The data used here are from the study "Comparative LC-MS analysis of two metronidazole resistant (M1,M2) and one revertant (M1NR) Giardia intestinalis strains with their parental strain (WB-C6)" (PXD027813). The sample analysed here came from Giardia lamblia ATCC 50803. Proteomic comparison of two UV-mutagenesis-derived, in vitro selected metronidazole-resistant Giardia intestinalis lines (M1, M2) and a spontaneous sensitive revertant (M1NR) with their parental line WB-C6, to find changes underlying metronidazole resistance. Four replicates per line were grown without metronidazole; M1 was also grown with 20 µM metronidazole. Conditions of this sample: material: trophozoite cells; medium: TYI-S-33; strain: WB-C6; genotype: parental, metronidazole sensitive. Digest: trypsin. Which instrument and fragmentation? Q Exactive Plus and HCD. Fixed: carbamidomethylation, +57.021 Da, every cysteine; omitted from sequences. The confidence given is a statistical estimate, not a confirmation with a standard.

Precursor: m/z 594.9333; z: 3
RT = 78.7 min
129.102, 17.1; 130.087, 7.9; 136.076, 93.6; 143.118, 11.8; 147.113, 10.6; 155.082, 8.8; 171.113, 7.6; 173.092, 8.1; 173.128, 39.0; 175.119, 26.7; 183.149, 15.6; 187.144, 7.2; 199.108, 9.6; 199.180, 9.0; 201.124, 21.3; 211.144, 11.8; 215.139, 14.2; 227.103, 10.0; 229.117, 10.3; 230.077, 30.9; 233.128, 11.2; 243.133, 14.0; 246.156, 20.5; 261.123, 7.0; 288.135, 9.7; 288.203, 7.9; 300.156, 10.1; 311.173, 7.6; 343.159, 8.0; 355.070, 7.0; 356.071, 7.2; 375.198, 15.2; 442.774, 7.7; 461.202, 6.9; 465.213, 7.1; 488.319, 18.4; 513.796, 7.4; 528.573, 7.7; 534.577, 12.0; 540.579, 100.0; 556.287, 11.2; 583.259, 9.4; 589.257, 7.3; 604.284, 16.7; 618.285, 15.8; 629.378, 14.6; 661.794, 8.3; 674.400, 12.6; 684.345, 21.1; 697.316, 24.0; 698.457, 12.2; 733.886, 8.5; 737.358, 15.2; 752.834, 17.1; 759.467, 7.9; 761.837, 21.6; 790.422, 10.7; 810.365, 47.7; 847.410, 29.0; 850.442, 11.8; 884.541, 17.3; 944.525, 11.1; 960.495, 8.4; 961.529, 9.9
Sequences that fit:
1. YPEADLLPLDQDEAR + a calcium ion in place of two protons (+37.947 Da) (site open) (confidence 90%)
Labelled peaks: imm Y = 136.076, y1 = 175.119, a2 = 233.128, y2 = 246.156, b2 = 261.123, internal ADL = 300.156, y3 = 375.198, b4 = 461.202, y12³⁺ = 465.213, y14³⁺ = 540.579, p-NH3³⁺ = 589.257, y10²⁺ = 604.284, y5 = 618.285, y11²⁺ = 661.794, y12²⁺ = 697.316, y13-H2O²⁺ = 752.834, y13²⁺ = 761.837, y14²⁺ = 810.365